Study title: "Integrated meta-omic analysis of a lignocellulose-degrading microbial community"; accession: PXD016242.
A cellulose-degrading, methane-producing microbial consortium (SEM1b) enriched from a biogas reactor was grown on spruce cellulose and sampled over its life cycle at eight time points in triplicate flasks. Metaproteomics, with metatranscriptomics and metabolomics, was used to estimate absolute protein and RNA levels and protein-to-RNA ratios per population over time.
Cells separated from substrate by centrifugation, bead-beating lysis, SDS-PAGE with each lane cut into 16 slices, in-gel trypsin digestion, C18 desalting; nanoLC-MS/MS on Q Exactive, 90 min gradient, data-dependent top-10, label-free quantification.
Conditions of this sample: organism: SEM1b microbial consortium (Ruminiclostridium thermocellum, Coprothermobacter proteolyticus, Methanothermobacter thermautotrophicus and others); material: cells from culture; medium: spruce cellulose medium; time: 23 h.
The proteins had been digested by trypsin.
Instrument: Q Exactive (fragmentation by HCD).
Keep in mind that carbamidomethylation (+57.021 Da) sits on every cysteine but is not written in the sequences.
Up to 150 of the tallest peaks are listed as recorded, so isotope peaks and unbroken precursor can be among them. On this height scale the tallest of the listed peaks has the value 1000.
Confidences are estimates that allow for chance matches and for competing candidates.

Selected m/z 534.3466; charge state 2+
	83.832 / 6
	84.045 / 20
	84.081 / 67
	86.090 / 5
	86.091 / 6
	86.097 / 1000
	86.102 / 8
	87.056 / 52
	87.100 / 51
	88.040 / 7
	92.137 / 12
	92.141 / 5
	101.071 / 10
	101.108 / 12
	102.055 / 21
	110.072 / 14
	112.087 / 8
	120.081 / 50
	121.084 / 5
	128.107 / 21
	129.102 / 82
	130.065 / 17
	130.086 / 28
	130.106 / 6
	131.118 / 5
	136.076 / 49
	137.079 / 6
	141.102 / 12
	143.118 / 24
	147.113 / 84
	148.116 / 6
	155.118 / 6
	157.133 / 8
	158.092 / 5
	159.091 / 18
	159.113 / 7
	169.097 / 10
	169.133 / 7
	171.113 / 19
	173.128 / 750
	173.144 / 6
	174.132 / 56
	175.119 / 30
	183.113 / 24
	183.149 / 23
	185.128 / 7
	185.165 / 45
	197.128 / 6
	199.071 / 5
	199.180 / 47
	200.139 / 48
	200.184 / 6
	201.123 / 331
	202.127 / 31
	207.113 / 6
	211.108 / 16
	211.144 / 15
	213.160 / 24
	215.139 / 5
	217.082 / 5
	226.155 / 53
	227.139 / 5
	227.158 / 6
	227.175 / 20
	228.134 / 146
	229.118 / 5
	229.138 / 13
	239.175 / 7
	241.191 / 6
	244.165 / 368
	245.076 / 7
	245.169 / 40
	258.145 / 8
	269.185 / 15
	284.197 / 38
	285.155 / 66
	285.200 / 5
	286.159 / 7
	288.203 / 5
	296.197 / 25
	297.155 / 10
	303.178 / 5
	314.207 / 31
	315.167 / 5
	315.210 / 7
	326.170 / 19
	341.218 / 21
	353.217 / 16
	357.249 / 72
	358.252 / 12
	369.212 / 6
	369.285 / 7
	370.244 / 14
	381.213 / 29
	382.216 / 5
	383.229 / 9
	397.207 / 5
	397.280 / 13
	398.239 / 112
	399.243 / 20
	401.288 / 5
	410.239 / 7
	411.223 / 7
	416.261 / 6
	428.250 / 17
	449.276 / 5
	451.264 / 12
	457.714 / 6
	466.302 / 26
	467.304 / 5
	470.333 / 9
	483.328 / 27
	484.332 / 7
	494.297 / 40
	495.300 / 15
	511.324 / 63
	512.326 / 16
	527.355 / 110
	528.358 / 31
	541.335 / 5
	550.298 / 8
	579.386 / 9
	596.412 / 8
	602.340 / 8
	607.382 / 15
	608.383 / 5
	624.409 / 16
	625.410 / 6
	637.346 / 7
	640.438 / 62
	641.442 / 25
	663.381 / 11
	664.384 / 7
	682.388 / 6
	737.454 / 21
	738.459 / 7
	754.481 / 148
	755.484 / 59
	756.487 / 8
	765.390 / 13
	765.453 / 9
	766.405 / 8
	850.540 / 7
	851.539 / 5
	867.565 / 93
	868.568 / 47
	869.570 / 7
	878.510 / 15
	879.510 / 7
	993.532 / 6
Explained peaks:
147.113	y1 +K
244.165	y2 +P
357.249	y3 +L
470.333	y4 +L
527.355	y5 +G
640.438	y6 +I
754.481	y7 +N
867.565	y8 +I
201.123	b2 +SL
314.207	b3 +I
428.250	b4 +N
541.335	b5 +I
129.102	y1-H2O
130.086	y1-NH3
226.155	y2-H2O
227.139	y2-NH3
737.454	y7-NH3
850.540	y8-NH3
183.113	b2-H2O
296.197	b3-H2O
410.239	b4-H2O
411.223	b4-NH3
173.128	a2
143.118	int IG-CO
171.113	int IG
183.149	int LP-CO
199.180	int LI-CO
200.139	int IN-CO
211.144	int LP
227.175	int LI
228.134	int IN
284.197	int IGL
285.155	int NIG
341.218	int LIN
397.280	int IGLL
398.239	int INIG
84.081	imm. K-NH3
86.097	imm. L/I
87.056	imm. N
101.108	imm. K
87.100	imm. L/I iso1
130.106	y1-H2O iso1
148.116	y1 iso1
174.132	a2 iso1
200.184	int LI-CO iso1
202.127	b2 iso1
227.158	y2-H2O iso1
229.138	int IN iso1
245.169	y2 iso1
285.200	int IGL iso1
286.159	int NIG iso1
315.210	b3 iso1
358.252	y3 iso1
399.243	int INIG iso1
528.358	y5 iso1
641.442	y6 iso1
738.459	y7-NH3 iso1
755.484	y7 iso1
756.487	y7 iso2
851.539	y8-NH3 iso1
868.568	y8 iso1
869.570	y8 iso2
Suggested sequence: SLINIGLLPK
ID confidence: firm, 99%
Close rivals: -
Modifications: none
Chemical formula: C50H90N12O13
Monoisotopic mass: 1066.6750 Da
Share of listed intensity explained: 81%
Bond coverage: 8 of 9
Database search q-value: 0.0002
Protein: Ferredoxin (Cthe_2787, A3DJ57)
Organism: Acetivibrio thermocellus
Precursor neutral mass: 1066.679 Da
Residues the ladder does not order: S1-L2